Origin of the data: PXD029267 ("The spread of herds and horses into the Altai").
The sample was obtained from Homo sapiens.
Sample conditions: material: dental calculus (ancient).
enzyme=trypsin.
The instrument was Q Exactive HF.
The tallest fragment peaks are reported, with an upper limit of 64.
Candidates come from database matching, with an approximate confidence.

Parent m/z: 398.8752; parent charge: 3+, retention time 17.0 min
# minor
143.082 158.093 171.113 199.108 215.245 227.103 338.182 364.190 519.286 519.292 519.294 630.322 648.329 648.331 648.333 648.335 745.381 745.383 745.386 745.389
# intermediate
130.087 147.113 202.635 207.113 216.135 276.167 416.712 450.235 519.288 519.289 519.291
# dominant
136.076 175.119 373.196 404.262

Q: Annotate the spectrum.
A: y1 147.113; y3 404.262; y3^2 202.635; y4 519.289; y5 648.331; y6 745.383; y6^2 373.196; y7^2 416.712; b2 216.135; b4 450.235; y1-NH3 130.087; y5-H2O 630.322; y6-H2O^2 364.190; b2-NH3 199.108; int(PE) 227.103

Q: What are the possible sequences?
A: SKFSPEN(+0.98)TRK (almost certain)

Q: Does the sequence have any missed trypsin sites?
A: 2 (after K2 and R9).

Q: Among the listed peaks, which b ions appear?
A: b2 and b4.

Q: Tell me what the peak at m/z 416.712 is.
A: The signal at m/z 416.712 is annotated y7^2: the last 7 residues (SPENTRK), charge 2+.

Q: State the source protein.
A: Antithrombin-III (SERPINC1, P01008), residues 259 to 268; it is shared, with other genes numbering 1.